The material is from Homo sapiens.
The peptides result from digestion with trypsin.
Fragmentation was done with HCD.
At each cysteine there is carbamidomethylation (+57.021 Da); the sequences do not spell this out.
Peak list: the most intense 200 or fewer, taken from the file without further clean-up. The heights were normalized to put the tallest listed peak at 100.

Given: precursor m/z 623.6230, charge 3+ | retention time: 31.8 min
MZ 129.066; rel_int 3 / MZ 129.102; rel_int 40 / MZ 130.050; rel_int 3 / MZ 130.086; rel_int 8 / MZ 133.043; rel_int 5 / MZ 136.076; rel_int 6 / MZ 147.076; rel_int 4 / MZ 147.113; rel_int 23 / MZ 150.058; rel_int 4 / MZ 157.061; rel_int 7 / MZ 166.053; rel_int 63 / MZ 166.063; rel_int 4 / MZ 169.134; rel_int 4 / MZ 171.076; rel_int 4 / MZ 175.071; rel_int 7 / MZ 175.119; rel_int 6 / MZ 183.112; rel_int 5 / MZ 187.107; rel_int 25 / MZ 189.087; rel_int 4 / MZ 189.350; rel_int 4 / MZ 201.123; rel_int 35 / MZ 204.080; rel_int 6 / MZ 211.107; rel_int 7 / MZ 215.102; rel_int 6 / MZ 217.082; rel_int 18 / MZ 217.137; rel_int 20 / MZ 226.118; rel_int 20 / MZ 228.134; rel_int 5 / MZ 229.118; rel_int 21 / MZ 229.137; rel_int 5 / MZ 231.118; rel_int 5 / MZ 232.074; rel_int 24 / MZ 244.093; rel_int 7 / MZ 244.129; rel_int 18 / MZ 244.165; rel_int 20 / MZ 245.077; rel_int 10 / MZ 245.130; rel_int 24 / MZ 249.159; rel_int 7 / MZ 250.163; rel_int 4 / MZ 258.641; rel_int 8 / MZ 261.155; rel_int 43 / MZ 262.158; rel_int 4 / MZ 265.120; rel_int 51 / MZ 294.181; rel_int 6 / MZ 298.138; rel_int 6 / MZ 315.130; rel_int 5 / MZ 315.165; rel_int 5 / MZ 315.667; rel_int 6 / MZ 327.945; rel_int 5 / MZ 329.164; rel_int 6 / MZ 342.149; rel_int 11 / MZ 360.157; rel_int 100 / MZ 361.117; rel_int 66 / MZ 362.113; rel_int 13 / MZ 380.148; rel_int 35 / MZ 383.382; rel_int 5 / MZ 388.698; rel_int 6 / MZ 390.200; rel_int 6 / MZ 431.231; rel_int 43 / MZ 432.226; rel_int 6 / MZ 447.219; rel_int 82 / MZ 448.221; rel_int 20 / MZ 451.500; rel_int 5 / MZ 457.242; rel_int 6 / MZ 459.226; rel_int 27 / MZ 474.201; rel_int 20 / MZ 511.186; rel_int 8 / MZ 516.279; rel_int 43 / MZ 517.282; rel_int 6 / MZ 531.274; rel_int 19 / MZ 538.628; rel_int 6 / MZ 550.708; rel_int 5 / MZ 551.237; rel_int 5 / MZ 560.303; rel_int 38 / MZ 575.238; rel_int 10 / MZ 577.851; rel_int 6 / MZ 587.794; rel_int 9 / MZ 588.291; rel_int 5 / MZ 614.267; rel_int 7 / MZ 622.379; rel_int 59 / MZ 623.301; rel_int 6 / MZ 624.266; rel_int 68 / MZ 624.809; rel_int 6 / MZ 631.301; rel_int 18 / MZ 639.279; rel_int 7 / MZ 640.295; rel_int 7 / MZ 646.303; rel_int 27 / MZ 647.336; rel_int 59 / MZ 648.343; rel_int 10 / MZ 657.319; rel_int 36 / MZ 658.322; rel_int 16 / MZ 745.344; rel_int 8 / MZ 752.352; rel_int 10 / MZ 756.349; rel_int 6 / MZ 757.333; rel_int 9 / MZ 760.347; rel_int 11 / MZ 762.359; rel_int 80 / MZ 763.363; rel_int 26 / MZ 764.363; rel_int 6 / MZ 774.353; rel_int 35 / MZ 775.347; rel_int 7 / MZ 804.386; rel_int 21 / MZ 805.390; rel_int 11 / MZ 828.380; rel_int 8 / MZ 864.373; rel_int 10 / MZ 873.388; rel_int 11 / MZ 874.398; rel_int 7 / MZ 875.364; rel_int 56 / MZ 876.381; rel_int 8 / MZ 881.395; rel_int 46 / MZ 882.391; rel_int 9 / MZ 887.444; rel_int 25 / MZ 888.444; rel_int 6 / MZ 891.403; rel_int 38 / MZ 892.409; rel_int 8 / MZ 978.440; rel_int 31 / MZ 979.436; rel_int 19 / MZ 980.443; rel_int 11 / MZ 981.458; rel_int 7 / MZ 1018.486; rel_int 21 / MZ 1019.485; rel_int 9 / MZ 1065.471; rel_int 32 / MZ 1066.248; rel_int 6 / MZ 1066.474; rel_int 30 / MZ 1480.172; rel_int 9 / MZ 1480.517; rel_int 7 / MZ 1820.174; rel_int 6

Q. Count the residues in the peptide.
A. 17 residues.

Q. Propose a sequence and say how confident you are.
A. VDKNEAFSSEDSLGENK
Match confidence: 0.99
Next best: none close

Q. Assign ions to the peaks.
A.
m/z 129.102: y1-H2O
m/z 130.086: y1-NH3
m/z 147.113: y1
m/z 187.107: a2
m/z 215.102: b2
m/z 244.129: y2-NH3
m/z 261.155: y2
m/z 262.158: y2 isotope
m/z 315.130: internal NEA
m/z 315.165: y6-H2O^2
m/z 329.164: b6^2
m/z 390.200: y3
m/z 447.219: y4
m/z 448.221: y4 isotope
m/z 457.242: b4
m/z 560.303: y5
m/z 640.295: b6-NH3
m/z 647.336: y6
m/z 648.343: y6 isotope
m/z 657.319: b6
m/z 658.322: b6 isotope
m/z 745.344: y7-NH3
m/z 762.359: y7
m/z 763.363: y7 isotope
m/z 764.363: y7 2nd isotope
m/z 804.386: b7
m/z 805.390: b7 isotope
m/z 873.388: y8-H2O
m/z 874.398: y8-H2O isotope
m/z 876.381: y16-H2O^2
m/z 891.403: y8
m/z 892.409: y8 isotope
m/z 978.440: b9
m/z 979.436: b9 isotope
m/z 980.443: b9 2nd isotope
m/z 1065.471: y10
m/z 1066.474: y10 isotope